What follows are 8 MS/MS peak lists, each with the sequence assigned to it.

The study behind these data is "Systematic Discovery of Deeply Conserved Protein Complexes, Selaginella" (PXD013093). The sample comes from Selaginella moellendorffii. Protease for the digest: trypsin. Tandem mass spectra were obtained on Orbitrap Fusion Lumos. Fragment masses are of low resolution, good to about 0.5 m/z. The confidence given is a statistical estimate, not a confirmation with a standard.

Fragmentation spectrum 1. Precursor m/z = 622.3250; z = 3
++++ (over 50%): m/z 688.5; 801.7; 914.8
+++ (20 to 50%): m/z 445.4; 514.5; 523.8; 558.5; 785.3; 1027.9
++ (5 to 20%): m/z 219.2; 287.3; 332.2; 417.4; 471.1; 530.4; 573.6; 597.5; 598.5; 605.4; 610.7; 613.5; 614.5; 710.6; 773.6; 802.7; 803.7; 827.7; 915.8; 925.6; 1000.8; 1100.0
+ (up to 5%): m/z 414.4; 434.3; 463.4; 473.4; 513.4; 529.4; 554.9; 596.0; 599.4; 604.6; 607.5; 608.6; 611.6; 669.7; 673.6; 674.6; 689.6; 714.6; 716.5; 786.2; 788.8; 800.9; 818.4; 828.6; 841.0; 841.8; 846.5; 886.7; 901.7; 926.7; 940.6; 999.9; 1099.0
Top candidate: TEAQVGQLISQLYQMR (probable)
Order taken from the database: T1-Q7, Q14-R16
Assignments: 414.4 is b8²⁺ | 417.4 is y3-NH3 | 434.3 is y3 | 463.4 is y7²⁺ | 514.5 is b10²⁺ | 558.5 is a6 | 597.5 is y4 | 598.5 is y4 isotope | 710.6 is y5 | 714.6 is b7 | 716.5 is b13²⁺ | 827.7 is b8 | 925.6 is y7 | 926.7 is y7 isotope | 940.6 is b9 | 1027.9 is b10

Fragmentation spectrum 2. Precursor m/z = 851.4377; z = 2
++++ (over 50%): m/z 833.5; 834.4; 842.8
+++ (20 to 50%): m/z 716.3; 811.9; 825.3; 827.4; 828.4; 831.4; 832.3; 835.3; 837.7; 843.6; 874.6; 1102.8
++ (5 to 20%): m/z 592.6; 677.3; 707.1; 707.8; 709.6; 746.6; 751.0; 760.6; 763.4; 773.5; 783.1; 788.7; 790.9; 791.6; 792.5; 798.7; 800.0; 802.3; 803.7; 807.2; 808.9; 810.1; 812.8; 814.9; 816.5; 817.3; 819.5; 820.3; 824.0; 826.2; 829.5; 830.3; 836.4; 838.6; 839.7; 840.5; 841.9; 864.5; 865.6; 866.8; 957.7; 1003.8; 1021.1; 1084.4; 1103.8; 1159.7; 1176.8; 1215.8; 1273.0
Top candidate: GVDGTGIVEKEEAGAAAK (confident)
Order taken from the database: G1-T5, E11-K18
Assignments: 746.6 is y8 | 828.4 is b9 | 829.5 is b9 isotope | 842.8 is prec-H2O²⁺ | 874.6 is y9 | 1003.8 is y10 | 1102.8 is y11 | 1103.8 is y11 isotope | 1215.8 is y12 | 1273.0 is y13

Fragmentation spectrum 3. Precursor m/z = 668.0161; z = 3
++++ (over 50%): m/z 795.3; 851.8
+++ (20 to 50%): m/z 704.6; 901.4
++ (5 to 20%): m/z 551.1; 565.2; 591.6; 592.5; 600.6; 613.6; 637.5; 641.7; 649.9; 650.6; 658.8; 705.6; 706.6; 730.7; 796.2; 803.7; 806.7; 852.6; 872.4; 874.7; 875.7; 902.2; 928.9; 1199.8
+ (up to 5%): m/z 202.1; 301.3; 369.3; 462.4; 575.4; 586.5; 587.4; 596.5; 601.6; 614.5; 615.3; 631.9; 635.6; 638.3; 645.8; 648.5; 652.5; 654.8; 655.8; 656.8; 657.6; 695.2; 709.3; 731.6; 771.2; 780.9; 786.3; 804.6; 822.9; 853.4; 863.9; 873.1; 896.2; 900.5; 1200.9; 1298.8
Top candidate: SNVIEAYHDVAVIEAMLK (confident)
From protein: Gfo/Idh/MocA-like oxidoreductase N-terminal domain-containing protein (SELMODRAFT_92921, D8RF09)
Order taken from the database: S1-N2, H8-V10
Assignments: 301.3 is b3 | 462.4 is y4 | 565.2 is b10²⁺ | 586.5 is a6 | 591.6 is y5 | 592.5 is y5 isotope | 596.5 is b6-H2O | 600.6 is b11²⁺ | 613.6 is y11²⁺ | 649.9 is b12²⁺ | 695.2 is y12²⁺ | 704.6 is y6 | 705.6 is y6 isotope | 730.7 is y13²⁺ | 771.2 is b14²⁺ | 795.3 is y14²⁺ | 803.7 is y7 | 804.6 is y7 isotope | 806.7 is b15²⁺ | 851.8 is y15²⁺ | 872.4 is b16²⁺ | 874.7 is y8 | 875.7 is y8 isotope | 901.4 is y16²⁺ | 928.9 is b17²⁺ | 1199.8 is b11 | 1200.9 is b11 isotope | 1298.8 is b12

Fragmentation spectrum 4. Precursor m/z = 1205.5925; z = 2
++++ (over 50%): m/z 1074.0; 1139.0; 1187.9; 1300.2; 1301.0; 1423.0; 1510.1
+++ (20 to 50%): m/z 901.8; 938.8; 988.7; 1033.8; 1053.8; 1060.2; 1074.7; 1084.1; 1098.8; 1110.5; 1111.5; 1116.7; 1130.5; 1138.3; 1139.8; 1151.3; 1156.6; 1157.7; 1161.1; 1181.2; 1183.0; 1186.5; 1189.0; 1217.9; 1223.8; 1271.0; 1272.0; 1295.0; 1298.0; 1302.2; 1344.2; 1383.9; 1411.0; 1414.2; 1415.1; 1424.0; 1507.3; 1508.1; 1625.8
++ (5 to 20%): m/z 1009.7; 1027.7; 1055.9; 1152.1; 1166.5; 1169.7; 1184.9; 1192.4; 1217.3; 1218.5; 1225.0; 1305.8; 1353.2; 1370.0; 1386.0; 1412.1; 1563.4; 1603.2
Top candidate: DTDSIGHVLDGLAQSPLSLQASAD (probable)
Order taken from the database: D1-L9, G11-L12, P16-D24
Assignments: 901.8 is y9 | 938.8 is b9 | 988.7 is y10 | 1053.8 is b10 | 1098.8 is y11-H2O | 1116.7 is y11 | 1187.9 is y12 | 1189.0 is y12 isotope | 1223.8 is b12 | 1295.0 is b13 | 1423.0 is b14 | 1424.0 is b14 isotope | 1510.1 is b15

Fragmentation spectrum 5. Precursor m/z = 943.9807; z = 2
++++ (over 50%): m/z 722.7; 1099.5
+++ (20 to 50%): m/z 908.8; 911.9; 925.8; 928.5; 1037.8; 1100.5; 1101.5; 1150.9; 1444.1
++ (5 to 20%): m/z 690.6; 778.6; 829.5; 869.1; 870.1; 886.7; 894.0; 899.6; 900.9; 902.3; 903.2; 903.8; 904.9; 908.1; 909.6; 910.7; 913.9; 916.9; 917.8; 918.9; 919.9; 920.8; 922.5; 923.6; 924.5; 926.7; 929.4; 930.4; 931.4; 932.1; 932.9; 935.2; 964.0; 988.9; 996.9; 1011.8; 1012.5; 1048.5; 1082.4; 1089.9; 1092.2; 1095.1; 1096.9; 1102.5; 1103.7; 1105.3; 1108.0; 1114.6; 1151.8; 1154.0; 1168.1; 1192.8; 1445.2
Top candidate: QDLSPPVLSGDLETLM(ox)R (probable)
Order taken from the database: Q1-S4, P5-V7, S9-D11, L12-R17
Assignments: 722.7 is y13²⁺ | 778.6 is y6 | 920.8 is b9-NH3 | 935.2 is prec-H2O²⁺ | 1037.8 is y9 | 1150.9 is y10 | 1151.8 is y10 isotope | 1444.1 is y13 | 1445.2 is y13 isotope

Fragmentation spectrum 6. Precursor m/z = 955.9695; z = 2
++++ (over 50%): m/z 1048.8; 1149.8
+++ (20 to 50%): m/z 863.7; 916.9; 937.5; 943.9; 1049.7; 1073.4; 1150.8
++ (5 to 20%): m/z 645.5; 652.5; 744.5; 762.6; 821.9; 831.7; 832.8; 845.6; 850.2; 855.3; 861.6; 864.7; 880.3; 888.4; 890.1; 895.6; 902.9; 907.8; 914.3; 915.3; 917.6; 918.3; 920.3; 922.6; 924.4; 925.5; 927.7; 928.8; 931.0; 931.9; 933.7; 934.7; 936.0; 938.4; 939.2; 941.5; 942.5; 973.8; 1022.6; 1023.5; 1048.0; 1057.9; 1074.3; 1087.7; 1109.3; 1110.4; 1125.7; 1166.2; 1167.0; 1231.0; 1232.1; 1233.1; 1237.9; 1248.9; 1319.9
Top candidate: SFLDEAVTPWLDGSFAR (probable)
Order taken from the database: S1-E5, P9-L11, D12-R17
Assignments: 645.5 is b6-H2O | 652.5 is y6 | 744.5 is b7-H2O | 762.6 is b7 | 845.6 is b8-H2O | 863.7 is b8 | 864.7 is b8 isotope | 1048.8 is y9 | 1049.7 is y9 isotope | 1149.8 is y10 | 1150.8 is y10 isotope | 1248.9 is y11 | 1319.9 is y12

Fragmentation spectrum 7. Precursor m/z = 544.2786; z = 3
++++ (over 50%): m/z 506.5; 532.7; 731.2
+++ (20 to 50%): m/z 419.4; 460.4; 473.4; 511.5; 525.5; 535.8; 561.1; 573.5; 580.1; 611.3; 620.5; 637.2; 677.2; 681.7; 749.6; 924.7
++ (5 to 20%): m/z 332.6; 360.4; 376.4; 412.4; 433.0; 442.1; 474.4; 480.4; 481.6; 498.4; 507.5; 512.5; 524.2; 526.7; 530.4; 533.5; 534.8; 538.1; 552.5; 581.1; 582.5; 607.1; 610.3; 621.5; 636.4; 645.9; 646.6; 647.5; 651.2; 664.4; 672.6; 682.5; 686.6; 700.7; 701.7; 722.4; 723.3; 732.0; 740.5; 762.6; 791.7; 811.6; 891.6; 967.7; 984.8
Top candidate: GIVAAVASAEDVESANK (confident)
Order taken from the database: G1-I2, S8-A9, V12-E13, S14-K17
Assignments: 412.4 is b5 | 419.4 is y4 | 511.5 is b6 | 512.5 is b6 isotope | 525.5 is y10²⁺ | 530.4 is y5-H2O | 561.1 is y11²⁺ | 582.5 is b7 | 607.1 is b13²⁺ | 645.9 is y13²⁺ | 681.7 is y14²⁺ | 731.2 is y15²⁺ | 740.5 is b9 | 762.6 is y7 | 891.6 is y8 | 984.8 is b11

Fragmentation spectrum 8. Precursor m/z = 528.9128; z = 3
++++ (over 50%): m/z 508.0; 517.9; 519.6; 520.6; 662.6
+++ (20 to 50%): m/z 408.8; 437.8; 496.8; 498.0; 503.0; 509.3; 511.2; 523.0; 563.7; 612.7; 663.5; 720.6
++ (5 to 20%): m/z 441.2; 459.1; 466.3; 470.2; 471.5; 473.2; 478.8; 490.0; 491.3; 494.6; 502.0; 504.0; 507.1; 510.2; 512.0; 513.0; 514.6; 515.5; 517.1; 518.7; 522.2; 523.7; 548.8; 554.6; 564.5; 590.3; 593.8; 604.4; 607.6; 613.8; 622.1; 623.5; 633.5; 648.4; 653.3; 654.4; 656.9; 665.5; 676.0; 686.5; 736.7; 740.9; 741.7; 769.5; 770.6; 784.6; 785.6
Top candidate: NM(ox)VVHGDGFAHQEK (probable)
Order taken from the database: N1-M2, H5-G6, G8-K14
Assignments: 408.8 is y7²⁺ | 466.3 is y8²⁺ | 563.7 is y10²⁺ | 612.7 is y11²⁺ | 662.6 is y12²⁺